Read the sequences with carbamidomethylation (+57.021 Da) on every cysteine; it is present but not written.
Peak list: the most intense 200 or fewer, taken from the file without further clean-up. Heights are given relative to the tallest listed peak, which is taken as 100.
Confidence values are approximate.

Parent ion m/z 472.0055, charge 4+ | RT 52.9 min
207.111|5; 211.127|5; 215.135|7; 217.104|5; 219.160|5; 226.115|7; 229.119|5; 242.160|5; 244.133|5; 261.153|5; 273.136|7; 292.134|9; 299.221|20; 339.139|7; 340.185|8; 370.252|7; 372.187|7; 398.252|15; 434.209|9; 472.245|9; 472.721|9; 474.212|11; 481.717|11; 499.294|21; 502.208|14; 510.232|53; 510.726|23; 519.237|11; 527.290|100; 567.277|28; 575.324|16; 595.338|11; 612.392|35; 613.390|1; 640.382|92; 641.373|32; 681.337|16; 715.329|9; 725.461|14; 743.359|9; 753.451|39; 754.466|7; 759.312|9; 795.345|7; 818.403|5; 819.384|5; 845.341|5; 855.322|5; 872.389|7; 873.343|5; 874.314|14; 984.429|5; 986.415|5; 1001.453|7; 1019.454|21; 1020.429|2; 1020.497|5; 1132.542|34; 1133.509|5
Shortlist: {"RGIAELLIGGSHYQENK": "90%"}
Modified residues: none
Theoretical neutral mass: 1883.9854 Da
Intensity explained: 49%
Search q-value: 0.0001
What each peak is: 261.153 y2; 481.717 y8^2+; 1019.454 y9; 510.232 y9^2+; 1132.542 y10; 398.252 b4; 527.290 b5; 640.382 b6; 753.451 b7; 244.133 y2-17; 372.187 y3-18; 1001.453 y9-18; 299.221 a3; 339.139 internal-GGSH

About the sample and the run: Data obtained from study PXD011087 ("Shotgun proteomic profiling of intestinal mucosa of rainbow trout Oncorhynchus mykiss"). Source species: Oncorhynchus mykiss. Recorded for this sample: material: posterior intestinal mucosa; treatment: Yersinia ruckeri biotype 1 (CSF007-82) bath exposure; time: 3 days post exposure; extract: FASP tryptic digest. enzyme=trypsin. Acquisition was done on TripleTOF 5600.